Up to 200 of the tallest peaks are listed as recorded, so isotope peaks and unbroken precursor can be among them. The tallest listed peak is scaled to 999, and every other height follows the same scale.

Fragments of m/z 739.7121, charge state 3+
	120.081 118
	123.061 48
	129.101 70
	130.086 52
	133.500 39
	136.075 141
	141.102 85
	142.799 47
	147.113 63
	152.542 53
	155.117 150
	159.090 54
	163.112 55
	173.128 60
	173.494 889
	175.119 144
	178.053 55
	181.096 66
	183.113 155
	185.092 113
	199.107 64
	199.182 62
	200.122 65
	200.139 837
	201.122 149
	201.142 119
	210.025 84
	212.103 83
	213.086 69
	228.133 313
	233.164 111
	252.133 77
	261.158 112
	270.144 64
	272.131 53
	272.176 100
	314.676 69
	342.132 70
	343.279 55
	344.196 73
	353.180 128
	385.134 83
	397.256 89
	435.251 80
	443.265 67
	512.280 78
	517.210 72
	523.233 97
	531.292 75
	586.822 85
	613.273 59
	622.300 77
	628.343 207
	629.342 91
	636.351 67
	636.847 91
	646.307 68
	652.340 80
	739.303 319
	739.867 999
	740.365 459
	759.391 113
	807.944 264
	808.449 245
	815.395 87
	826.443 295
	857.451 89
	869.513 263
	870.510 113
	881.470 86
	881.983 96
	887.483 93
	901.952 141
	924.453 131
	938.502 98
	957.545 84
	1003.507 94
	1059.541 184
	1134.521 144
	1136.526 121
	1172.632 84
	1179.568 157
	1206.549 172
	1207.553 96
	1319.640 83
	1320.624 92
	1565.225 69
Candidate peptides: {"DPENFPFVVLGN[Deamidated]KIDLENR": "95%"}
Mods: deamidation on N12; Theoretical neutral mass: 2216.1113 Da; From protein: Ras-related protein Rab-7a (Rab7a, P51150); Protein positions: 114-132; Protein's organism: Mus musculus
Identified fragments:
ion	m/z
F immonium	120.08
y1	175.12
a2	185.09
b2	213.09
y2-NH3	272.13
b3	342.13
y7-H2O^2+	435.25
y4	531.29
y10^2+	586.82
y11^2+	636.35
y5	646.31
y6	759.39
y14^2+	807.94
y14^2+ isotope	808.45
y15^2+	881.47
y7	887.48
y16^2+	938.50
y9	1059.54
y10	1172.63

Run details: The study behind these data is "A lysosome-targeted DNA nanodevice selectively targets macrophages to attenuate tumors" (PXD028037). Origin (species): Mus musculus. Enzymatic digestion was performed using trypsin. Which instrument and fragmentation? Orbitrap Fusion Lumos and HCD.